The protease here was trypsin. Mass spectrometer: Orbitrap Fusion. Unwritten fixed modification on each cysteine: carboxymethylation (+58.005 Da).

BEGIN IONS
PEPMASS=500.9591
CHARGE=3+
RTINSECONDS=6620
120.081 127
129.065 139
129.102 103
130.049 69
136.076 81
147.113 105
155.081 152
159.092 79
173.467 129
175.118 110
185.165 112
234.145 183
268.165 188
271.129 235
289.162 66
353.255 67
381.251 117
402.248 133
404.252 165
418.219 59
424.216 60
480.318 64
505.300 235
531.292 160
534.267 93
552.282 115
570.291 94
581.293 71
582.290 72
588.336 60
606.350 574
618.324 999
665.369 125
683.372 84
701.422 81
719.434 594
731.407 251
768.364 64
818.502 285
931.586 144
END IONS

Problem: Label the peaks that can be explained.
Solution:
147.11  y1
234.15  y2
404.25  y4
505.30  y5
606.35  y6
719.43  y7
818.50  y8
931.59  y9
129.07  b2
570.29  b7
683.37  b8
129.10  y1-H2O
588.34  y6-H2O
701.42  y7-H2O
552.28  b7-H2O
665.37  b8-H2O
155.08  int PG
268.17  int PGI
381.25  int PGIL
480.32  int PGILV

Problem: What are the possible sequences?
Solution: GASSPGILVLTTGLSK (prob. 0.99)